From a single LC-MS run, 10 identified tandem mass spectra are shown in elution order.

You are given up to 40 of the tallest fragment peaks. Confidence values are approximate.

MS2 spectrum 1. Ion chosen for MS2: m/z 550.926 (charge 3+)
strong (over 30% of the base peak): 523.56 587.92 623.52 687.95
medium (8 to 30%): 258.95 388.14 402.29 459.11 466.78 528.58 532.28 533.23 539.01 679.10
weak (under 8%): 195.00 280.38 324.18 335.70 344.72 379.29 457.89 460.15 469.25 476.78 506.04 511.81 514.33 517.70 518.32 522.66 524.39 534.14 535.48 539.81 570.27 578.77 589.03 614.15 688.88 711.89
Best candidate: EM[Oxidation]EAELEDEKKQR (prob. 99%)
Assigned peaks: 258.95 is b2-18 | 388.14 is b3-18 | 402.29 is y6^2+ | 459.11 is b4-18 or y11^3+ | 466.78 is y7^2+ | 523.56 is y8^2+ | 587.92 is y9^2+ | 623.52 is y10^2+ | 679.10 is y11-18^2+ | 687.95 is y11^2+

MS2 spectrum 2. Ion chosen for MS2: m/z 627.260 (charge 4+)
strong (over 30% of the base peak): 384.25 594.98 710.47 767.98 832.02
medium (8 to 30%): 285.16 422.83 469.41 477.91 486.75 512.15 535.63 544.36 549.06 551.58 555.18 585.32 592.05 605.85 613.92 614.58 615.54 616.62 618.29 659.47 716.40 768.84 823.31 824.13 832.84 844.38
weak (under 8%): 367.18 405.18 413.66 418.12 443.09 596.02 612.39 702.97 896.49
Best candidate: RQVC[Carbamidomethyl]DGQQDC[Carbamidomethyl]ASGEDEQHC[Carbamidomethyl]VK (prob. 99%)
Assigned peaks: 285.16 is b2 | 367.18 is b3-17 | 384.25 is b3 | 422.83 is b7^2+ | 486.75 is b8^2+ | 544.36 is b4 | 551.58 is y9^2+ | 555.18 is y14^3+ | 594.98 is y10^2+ | 659.47 is b5 | 710.47 is y12^2+ | 716.40 is b6 | 767.98 is y13^2+ | 832.02 is y14^2+ | 844.38 is b7

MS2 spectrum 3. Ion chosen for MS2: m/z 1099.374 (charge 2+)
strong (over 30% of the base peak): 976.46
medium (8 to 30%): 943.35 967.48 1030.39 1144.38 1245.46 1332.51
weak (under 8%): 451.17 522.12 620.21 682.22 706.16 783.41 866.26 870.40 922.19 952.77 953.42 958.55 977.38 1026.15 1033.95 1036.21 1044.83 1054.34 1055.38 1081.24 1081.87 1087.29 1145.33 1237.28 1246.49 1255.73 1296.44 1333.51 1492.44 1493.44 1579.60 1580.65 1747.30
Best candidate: MDPDC[Carbamidomethyl]SC[Carbamidomethyl]STGGSC[Carbamidomethyl]TC[Carbamidomethyl]AGSC[Carbamidomethyl]K (prob. 99%)
Assigned peaks: 451.17 is y4 | 522.12 is y5 | 682.22 is y6 | 706.16 is b6 | 783.41 is y7 | 866.26 is b7 | 870.40 is y16^2+ | 943.35 is y8 | 953.42 is b8 | 967.48 is y18-18^2+ | 976.46 is y18^2+ | 1030.39 is y9 | 1033.95 is y19^2+ | 1036.21 is b9-18 | 1054.34 is b9 | 1055.38 is b9 iso1 | 1087.29 is y10 | 1144.38 is y11 | 1145.33 is y11 iso1 | 1237.28 is b12-18 | 1245.46 is y12 | 1246.49 is y12 iso1 | 1332.51 is y13 | 1333.51 is y13 iso1 | 1492.44 is y14 | 1493.44 is y14 iso1 | 1579.60 is y15 | 1580.65 is y15 iso1

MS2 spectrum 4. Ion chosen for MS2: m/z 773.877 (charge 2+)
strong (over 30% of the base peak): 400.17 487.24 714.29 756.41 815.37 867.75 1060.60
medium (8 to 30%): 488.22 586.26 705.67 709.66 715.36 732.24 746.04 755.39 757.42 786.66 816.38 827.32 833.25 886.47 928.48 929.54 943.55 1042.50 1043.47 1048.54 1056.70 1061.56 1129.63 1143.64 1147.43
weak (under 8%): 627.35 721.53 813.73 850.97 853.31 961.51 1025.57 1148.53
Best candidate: GSGDSSQITQVSPQR (prob. 99%)
Assigned peaks: 400.17 is y3 | 487.24 is y4 | 488.22 is y4 iso1 | 586.26 is y5 | 714.29 is y6 | 715.36 is y6 iso1 | 732.24 is b8 | 815.37 is y7 | 816.38 is y7 iso1 | 833.25 is b9 | 928.48 is y8 | 929.54 is y8 iso1 | 961.51 is b10 | 1042.50 is b11-18 | 1043.47 is b11-18 iso1 | 1060.60 is b11 | 1061.56 is b11 iso1 | 1143.64 is y10 | 1147.43 is b12 | 1148.53 is b12 iso1

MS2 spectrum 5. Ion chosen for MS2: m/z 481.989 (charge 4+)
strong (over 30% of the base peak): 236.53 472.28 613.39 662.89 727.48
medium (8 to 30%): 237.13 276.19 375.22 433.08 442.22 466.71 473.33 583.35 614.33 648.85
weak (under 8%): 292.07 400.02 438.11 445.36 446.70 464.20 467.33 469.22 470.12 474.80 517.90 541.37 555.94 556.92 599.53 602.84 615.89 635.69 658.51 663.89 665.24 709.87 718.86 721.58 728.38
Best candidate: YTC[Carbamidomethyl]HVQHEGLVEPVTR (prob. 90%)
Assigned peaks: 236.53 is y4^2+ | 237.13 is a2 | 276.19 is y2 | 375.22 is y3 | 442.22 is b11^3+ | 472.28 is y4 | 473.33 is y4 iso1 | 583.35 is y5-18 | 613.39 is b10^2+ | 662.89 is b11^2+ | 727.48 is b12^2+

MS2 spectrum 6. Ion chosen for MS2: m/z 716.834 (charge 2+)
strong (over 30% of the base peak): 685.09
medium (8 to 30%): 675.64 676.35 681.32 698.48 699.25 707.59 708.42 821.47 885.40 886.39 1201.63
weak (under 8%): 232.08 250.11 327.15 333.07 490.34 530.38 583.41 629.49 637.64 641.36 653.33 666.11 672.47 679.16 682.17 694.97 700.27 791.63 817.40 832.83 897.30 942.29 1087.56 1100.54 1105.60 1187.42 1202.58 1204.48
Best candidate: C[Carbamidomethyl]ATSKPM[Oxidation]FFAEK (prob. 90%)
Assigned peaks: 232.08 is b2 | 333.07 is b3 | 530.38 is b5-18 | 641.36 is y5 | 707.59 is prec-18^2+ | 885.40 is y7 | 886.39 is y7 iso1 | 1100.54 is y9 | 1201.63 is y10 | 1202.58 is y10 iso1

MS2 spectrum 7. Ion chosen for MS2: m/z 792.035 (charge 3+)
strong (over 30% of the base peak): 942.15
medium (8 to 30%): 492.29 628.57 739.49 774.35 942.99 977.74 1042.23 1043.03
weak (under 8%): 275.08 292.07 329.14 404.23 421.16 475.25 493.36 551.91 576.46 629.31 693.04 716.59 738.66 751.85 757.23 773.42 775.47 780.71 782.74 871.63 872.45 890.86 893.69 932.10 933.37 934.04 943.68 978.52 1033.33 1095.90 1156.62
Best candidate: YQEAPPSVANNTGPHAASC[Carbamidomethyl]FGAK (prob. 90%)
Assigned peaks: 292.07 is b2 | 421.16 is b3 | 492.29 is b4 | 493.36 is b4 iso1 | 716.59 is y14^2+ | 751.85 is y15^2+ | 773.42 is b7 | 872.45 is b8 | 893.69 is y18^2+ | 942.15 is y19^2+ | 943.68 is b9 | 977.74 is y20^2+ | 1042.23 is y21^2+

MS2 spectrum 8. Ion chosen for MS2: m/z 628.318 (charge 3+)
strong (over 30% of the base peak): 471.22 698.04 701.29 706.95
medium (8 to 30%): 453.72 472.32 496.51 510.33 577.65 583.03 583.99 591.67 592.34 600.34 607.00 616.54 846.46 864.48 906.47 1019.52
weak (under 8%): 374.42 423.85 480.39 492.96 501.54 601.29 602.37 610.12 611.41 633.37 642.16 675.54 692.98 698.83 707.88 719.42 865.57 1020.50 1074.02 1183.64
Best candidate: DGQQHVQLLYTEPGAAR (prob. 90%)
Assigned peaks: 423.85 is y8-18^2+ | 453.72 is b8^2+ | 471.22 is y5 | 472.32 is y5 iso1 | 480.39 is y9-18^2+ | 510.33 is b9^2+ | 583.03 is b10-18^2+ | 591.67 is b10^2+ | 600.34 is y6 | 601.29 is y6 iso1 | 610.12 is y11^2+ | 633.37 is b11-18^2+ | 698.04 is b12-18^2+ | 701.29 is y7 | 706.95 is b12^2+ | 864.48 is y8 | 865.57 is y8 iso1 | 906.47 is b8 | 1019.52 is b9 | 1020.50 is b9 iso1

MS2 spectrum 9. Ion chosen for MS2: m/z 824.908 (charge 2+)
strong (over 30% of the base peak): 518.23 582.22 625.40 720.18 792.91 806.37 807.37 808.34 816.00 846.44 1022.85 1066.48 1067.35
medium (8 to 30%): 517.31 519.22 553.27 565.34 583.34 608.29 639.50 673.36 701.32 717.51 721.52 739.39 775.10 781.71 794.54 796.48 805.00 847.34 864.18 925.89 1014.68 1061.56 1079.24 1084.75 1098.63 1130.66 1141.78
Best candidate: FLEEGNIEEAEIQK (prob. 90%)
Assigned peaks: 517.31 is y4 | 673.36 is b6-17 | 717.51 is y6 | 816.00 is prec-18^2+ | 846.44 is y7 | 847.34 is y7 iso1 | 1061.56 is b9 | 1130.66 is y10

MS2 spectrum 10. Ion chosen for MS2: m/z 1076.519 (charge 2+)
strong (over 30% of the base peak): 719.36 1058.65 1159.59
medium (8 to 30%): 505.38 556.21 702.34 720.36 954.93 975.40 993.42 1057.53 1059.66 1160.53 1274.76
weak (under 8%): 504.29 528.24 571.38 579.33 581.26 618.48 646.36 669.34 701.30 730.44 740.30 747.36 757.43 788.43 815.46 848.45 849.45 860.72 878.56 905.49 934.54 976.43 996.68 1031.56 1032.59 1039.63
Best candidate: QDVSWFDDPKNTTGALTTR (prob. 90%)
Assigned peaks: 618.48 is y6 | 701.30 is y7-18 | 702.34 is y7-17 | 719.36 is y7 | 720.36 is y7 iso1 | 878.56 is b7 | 905.49 is y16^2+ | 934.54 is y9 | 954.93 is y17^2+ | 975.40 is b8-18 | 993.42 is b8 | 1159.59 is y11 | 1160.53 is y11 iso1 | 1274.76 is y12

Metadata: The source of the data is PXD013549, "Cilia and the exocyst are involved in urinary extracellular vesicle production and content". The sample material stems from Canis lupus familiaris. Recorded for this sample: strain: MDCK; material: extracellular vesicles from conditioned medium; medium: MEM with 5% exosome-depleted FBS; extract: ultracentrifugation pellet, tryptic digest. Protease: trypsin. MS instrument: LTQ Orbitrap Elite. Fragment masses are of low resolution, good to about 0.5 m/z.